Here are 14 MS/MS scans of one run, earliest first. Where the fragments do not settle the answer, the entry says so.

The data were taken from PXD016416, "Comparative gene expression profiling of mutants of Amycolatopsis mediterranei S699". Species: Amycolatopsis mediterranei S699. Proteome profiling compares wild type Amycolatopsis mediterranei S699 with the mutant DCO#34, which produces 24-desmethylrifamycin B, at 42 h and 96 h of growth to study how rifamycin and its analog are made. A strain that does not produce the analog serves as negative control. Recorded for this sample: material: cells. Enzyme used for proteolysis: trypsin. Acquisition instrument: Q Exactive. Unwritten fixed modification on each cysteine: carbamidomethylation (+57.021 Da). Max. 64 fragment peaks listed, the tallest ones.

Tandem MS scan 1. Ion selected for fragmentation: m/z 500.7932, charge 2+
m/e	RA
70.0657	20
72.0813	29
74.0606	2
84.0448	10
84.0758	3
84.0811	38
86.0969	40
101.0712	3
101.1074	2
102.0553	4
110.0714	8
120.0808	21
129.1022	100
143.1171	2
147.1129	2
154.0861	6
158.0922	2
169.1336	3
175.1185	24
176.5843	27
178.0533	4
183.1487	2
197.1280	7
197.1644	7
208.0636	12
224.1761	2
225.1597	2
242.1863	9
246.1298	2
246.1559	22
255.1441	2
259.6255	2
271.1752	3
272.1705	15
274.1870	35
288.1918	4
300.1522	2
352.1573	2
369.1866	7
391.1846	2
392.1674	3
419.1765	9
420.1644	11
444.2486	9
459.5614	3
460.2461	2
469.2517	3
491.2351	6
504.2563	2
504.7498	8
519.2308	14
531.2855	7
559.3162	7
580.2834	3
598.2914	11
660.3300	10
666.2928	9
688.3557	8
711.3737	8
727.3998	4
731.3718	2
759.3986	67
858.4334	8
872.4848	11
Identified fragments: 72.0813 -> imm(V); 84.0448 -> imm(E-H2O); 84.0811 -> imm(K-NH3); 86.0969 -> imm(L/I); 101.1074 -> a1; 102.0553 -> imm(E); 158.0922 -> y1-NH3; 175.1185 -> y1; 224.1761 -> b2-H2O; 225.1597 -> b2-NH3; 242.1863 -> b2; 274.1870 -> y2; 460.2461 -> y4; 531.2855 -> y5; 660.3300 -> y6; 727.3998 -> b7; 759.3986 -> y7; 872.4848 -> y8
Suggested sequence: KIVEAADVR
Assignment confidence: 0.99

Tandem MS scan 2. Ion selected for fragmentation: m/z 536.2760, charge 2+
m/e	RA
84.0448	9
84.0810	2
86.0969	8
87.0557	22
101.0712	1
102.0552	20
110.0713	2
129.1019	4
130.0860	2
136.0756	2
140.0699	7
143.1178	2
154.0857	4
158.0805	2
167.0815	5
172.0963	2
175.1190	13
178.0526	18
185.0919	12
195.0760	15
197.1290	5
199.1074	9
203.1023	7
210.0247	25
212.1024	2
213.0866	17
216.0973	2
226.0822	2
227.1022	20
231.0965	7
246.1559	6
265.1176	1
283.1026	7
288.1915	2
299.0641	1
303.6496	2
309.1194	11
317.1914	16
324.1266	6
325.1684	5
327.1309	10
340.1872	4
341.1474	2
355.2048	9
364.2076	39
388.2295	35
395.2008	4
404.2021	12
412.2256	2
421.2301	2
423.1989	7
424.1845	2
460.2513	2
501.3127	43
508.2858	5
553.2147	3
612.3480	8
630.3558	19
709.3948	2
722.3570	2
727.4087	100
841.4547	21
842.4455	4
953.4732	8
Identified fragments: 84.0448 -> imm(E-H2O); 86.0969 -> imm(L/I); 87.0557 -> imm(N); 102.0552 -> a1; 175.1190 -> y1; 199.1074 -> int(PE-CO); 203.1023 -> a2; 212.1024 -> int(NP); 213.0866 -> b2-H2O; 216.0973 -> int(TN); 227.1022 -> int(PE); 231.0965 -> b2; 246.1559 -> y2; 317.1914 -> y3; 327.1309 -> b3-H2O; 340.1872 -> int(PEL); 341.1474 -> int(NPE); 355.2048 -> y7-H2O++; 364.2076 -> y7++; 388.2295 -> y4; 412.2256 -> y8-H2O++; 421.2301 -> y8++; 424.1845 -> b4-H2O; 501.3127 -> y5; 612.3480 -> y6-H2O; 630.3558 -> y6; 709.3948 -> y7-H2O; 727.4087 -> y7; 841.4547 -> y8
Suggested sequence: ETNPELAAAR
Assignment confidence: 0.99

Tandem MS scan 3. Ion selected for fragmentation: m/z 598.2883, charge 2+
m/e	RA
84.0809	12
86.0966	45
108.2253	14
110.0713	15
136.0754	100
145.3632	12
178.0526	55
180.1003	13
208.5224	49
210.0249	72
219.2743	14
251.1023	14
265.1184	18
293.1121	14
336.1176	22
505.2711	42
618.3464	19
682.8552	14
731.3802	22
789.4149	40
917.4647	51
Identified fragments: 86.0966 -> imm(L/I); 136.0754 -> imm(Y); 251.1023 -> a2; 336.1176 -> b3; 505.2711 -> y5; 618.3464 -> y6; 789.4149 -> y8; 917.4647 -> y10
Suggested sequence: YDGAGNITGTAR
Assignment confidence: 0.90

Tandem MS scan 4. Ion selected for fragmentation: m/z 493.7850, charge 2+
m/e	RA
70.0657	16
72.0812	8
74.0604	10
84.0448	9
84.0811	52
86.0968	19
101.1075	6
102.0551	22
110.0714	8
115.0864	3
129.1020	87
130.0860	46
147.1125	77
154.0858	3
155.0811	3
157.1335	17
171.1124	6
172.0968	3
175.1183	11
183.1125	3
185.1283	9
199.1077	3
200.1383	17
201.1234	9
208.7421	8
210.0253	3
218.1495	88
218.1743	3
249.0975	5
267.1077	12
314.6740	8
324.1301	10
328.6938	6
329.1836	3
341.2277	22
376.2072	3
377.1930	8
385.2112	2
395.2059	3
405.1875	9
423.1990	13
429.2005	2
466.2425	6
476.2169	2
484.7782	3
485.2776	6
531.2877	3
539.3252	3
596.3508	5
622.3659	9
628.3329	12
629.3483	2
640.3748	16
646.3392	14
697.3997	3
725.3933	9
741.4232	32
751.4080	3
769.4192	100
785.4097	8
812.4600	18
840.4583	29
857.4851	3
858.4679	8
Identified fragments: 70.0657 -> imm(P); 74.0604 -> imm(T); 84.0448 -> imm(E-H2O); 84.0811 -> imm(K-NH3); 86.0968 -> imm(L/I); 101.1075 -> imm(K); 102.0551 -> imm(E); 129.1020 -> y1-H2O; 130.0860 -> y1-NH3; 147.1125 -> y1; 157.1335 -> a2; 171.1124 -> int(PT-CO); 185.1283 -> b2; 199.1077 -> int(PT); 200.1383 -> y2-H2O; 201.1234 -> y2-NH3; 218.1495 -> y2; 329.1836 -> y3-H2O; 341.2277 -> b3; 376.2072 -> b7-H2O++; 385.2112 -> b7++; 429.2005 -> int(PTTE); 484.7782 -> parent-H2O++; 485.2776 -> parent-NH3++; 539.3252 -> b5; 622.3659 -> b6-H2O; 628.3329 -> y6-H2O; 640.3748 -> b6; 646.3392 -> y6; 741.4232 -> a7; 751.4080 -> b7-H2O; 769.4192 -> b7; 785.4097 -> y7-NH3; 812.4600 -> a8; 840.4583 -> b8
Suggested sequence: ALRPTTEAK
Assignment confidence: 0.99

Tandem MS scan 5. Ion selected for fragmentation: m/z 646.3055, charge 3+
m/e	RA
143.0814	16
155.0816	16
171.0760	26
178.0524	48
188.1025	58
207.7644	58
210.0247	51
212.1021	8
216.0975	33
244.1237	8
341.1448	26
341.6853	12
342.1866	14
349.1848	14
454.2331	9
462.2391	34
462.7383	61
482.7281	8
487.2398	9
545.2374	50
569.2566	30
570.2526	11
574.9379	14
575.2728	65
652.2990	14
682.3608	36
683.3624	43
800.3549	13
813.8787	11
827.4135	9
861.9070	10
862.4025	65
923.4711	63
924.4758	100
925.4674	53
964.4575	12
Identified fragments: 188.1025 -> a2; 212.1021 -> int(PGG); 216.0975 -> b2; 341.1448 -> int(PGGE); 341.6853 -> y6++; 349.1848 -> y3; 454.2331 -> int(PGGEL); 462.2391 -> y9++; 569.2566 -> int(PGGELD); 652.2990 -> b7-NH3; 682.3608 -> y6; 923.4711 -> y9
Suggested sequence: NTPGGELDTEPGSPVHSSR
Assignment confidence: 0.60
Close rivals: something unlisted [0.40]

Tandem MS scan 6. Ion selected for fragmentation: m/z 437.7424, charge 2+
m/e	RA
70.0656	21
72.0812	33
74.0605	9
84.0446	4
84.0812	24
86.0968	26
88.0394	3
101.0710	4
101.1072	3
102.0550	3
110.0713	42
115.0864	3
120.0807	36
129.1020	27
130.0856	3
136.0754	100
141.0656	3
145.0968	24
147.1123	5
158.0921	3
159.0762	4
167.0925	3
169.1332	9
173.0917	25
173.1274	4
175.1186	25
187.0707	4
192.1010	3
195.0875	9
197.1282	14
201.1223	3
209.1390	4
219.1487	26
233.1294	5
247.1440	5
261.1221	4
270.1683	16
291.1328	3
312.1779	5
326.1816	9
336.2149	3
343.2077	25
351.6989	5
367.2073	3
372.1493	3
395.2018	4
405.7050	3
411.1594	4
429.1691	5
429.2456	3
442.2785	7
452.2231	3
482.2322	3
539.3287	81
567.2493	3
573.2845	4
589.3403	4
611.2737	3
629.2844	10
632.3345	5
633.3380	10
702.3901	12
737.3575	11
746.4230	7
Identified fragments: 70.0656 -> imm(P); 72.0812 -> imm(V); 74.0605 -> a1; 136.0754 -> imm(Y); 145.0968 -> a2; 158.0921 -> y1-NH3; 169.1332 -> int(PV-CO); 173.0917 -> b2; 175.1186 -> y1; 197.1282 -> int(PV); 233.1294 -> int(YP-CO); 261.1221 -> int(YP); 270.1683 -> y5++; 326.1816 -> y3-NH3; 343.2077 -> y3; 351.6989 -> y6++; 442.2785 -> y4; 539.3287 -> y5; 702.3901 -> y6
Suggested sequence: TAYPVPAR
Assignment confidence: 0.99

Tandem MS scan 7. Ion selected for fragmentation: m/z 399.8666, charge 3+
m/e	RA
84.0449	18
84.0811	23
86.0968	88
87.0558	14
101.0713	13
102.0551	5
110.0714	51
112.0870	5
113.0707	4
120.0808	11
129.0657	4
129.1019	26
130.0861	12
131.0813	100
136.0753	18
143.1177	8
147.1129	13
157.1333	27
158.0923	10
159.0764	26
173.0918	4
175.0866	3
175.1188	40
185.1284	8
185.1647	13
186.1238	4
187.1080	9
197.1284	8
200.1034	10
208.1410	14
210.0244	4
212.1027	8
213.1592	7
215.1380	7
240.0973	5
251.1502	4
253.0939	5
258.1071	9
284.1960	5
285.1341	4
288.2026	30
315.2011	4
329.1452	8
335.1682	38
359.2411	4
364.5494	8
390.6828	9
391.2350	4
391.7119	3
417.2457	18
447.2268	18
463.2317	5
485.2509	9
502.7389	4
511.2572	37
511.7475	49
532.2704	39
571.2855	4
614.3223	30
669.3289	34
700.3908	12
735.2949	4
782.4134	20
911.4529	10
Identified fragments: 84.0449 -> imm(E-H2O); 86.0968 -> imm(L/I); 101.0713 -> imm(Q); 102.0551 -> imm(E); 110.0714 -> imm(H); 112.0870 -> imm(R-NH3); 131.0813 -> a2; 158.0923 -> y1-NH3; 159.0764 -> b2; 175.1188 -> y1; 200.1034 -> int(AQ); 240.0973 -> int(QE-H2O); 251.1502 -> int(LH); 253.0939 -> int(HD); 258.1071 -> int(QE); 288.2026 -> y2; 329.1452 -> int(AQE); 335.1682 -> y5++; 391.7119 -> y6++; 417.2457 -> y3; 447.2268 -> y7-H2O++; 511.2572 -> b5-H2O; 511.7475 -> y8-NH3++; 532.2704 -> y4; 669.3289 -> y5; 782.4134 -> y6; 911.4529 -> y7
Suggested sequence: SAQELHDELR
Assignment confidence: 0.99

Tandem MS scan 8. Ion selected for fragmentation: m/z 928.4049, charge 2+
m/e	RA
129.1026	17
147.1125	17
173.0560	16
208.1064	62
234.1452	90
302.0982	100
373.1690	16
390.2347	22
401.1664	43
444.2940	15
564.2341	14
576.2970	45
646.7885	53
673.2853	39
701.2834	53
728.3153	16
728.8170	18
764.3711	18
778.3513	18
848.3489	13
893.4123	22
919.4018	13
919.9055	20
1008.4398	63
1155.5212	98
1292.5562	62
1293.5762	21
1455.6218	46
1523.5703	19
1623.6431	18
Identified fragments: 129.1026 -> y1-H2O; 147.1125 -> y1; 173.0560 -> b2; 234.1452 -> y2; 302.0982 -> b3; 373.1690 -> a4; 390.2347 -> y4; 401.1664 -> b4; 564.2341 -> b5; 576.2970 -> y6; 646.7885 -> y12++; 701.2834 -> b6; 728.3153 -> y13++; 728.8170 -> y13++ iso1; 764.3711 -> y8; 848.3489 -> b7; 893.4123 -> y9; 919.4018 -> parent-H2O++; 919.9055 -> parent-NH3++; 1008.4398 -> y10; 1155.5212 -> y11; 1292.5562 -> y12; 1455.6218 -> y13; 1523.5703 -> b14
Suggested sequence: GDEVYHFDESTGEGVSK
Assignment confidence: 0.99

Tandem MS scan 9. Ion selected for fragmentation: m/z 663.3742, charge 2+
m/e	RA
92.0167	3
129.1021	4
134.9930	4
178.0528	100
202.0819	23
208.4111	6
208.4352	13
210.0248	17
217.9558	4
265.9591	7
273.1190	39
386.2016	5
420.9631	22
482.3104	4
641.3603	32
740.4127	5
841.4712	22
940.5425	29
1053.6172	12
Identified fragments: 129.1021 -> y1-H2O; 202.0819 -> b2; 273.1190 -> b3; 386.2016 -> b4; 641.3603 -> y6; 841.4712 -> y8; 940.5425 -> y9; 1053.6172 -> y10
Suggested sequence: SNAIVTVPNSPVK
Assignment confidence: 0.90

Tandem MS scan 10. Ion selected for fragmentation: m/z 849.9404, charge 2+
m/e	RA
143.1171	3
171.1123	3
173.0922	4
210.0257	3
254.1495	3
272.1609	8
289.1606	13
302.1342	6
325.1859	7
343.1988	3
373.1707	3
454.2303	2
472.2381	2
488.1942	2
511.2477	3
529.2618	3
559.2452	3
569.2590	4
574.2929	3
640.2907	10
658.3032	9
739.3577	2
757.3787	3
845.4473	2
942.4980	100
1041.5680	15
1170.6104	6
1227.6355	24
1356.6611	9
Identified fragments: 143.1171 -> a2; 171.1123 -> b2; 173.0922 -> int(TA); 254.1495 -> b3-H2O; 272.1609 -> b3; 289.1606 -> y3; 302.1342 -> int(TAE); 325.1859 -> b4-H2O; 343.1988 -> b4; 454.2303 -> b5-H2O; 472.2381 -> b5; 511.2477 -> b6-H2O; 529.2618 -> b6; 574.2929 -> y6; 640.2907 -> b7-H2O; 658.3032 -> b7; 739.3577 -> b8-H2O; 757.3787 -> b8; 845.4473 -> y9; 942.4980 -> y10; 1041.5680 -> y11; 1170.6104 -> y12; 1227.6355 -> y13; 1356.6611 -> y14
Suggested sequence: AVTAEGEVPATVGIDGGR
Assignment confidence: 0.99

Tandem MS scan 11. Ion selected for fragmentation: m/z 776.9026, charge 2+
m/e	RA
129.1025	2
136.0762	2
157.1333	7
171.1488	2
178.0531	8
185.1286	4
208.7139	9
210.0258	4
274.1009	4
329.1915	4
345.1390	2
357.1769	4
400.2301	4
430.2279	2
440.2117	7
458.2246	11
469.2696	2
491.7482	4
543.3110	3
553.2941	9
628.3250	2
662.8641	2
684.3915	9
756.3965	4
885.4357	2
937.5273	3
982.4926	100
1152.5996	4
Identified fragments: 157.1333 -> a2; 185.1286 -> b2; 274.1009 -> int(TDG); 329.1915 -> y3; 357.1769 -> int(EQV); 400.2301 -> y4; 430.2279 -> a5; 440.2117 -> b5-H2O; 458.2246 -> b5; 491.7482 -> y9++; 553.2941 -> b6-H2O; 756.3965 -> y7; 885.4357 -> y8; 982.4926 -> y9; 1152.5996 -> y11
Suggested sequence: ALTDGIPEQVEAPGR
Assignment confidence: 0.99

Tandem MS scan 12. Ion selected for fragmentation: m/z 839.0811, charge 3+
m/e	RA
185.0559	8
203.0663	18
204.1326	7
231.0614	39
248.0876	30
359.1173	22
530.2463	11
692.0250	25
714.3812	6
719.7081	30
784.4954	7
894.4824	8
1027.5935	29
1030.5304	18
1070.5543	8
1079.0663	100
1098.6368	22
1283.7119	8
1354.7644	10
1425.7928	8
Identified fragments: 203.0663 -> a2; 204.1326 -> y2; 231.0614 -> b2; 359.1173 -> b3; 719.7081 -> y22+++; 784.4954 -> y7; 894.4824 -> y17++; 1027.5935 -> y9; 1030.5304 -> y21++; 1070.5543 -> y22-NH3++; 1079.0663 -> y22++; 1098.6368 -> y10; 1283.7119 -> y12; 1354.7644 -> y13; 1425.7928 -> y14
Suggested sequence: DDQPGGGTSFQAANAAGWTRPLIGK
Assignment confidence: 0.90

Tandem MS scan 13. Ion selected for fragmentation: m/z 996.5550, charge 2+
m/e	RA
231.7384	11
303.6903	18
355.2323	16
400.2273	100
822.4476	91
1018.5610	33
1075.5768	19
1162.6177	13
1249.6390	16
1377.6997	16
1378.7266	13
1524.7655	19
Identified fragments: 355.2323 -> b4; 400.2273 -> y3; 822.4476 -> y7; 1018.5610 -> y9; 1075.5768 -> y10; 1162.6177 -> y11; 1249.6390 -> y12; 1377.6997 -> y14; 1524.7655 -> y15
Suggested sequence: GLLALFGASSGPVPPLDPQR
Assignment confidence: 0.90

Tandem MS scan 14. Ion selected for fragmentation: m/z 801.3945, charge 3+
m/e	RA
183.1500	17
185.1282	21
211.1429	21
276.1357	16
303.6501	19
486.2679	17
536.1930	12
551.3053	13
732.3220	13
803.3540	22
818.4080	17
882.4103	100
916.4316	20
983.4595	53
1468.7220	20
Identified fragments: 183.1500 -> int(LP-CO); 185.1282 -> b2; 211.1429 -> int(LP); 486.2679 -> int(PLFQ); 551.3053 -> y4; 803.3540 -> b8-H2O; 882.4103 -> y7; 916.4316 -> b9-H2O; 983.4595 -> y8; 1468.7220 -> y12
Suggested sequence: AIADDYATLPLFQTPSM(ox)WAFK
Assignment confidence: 0.90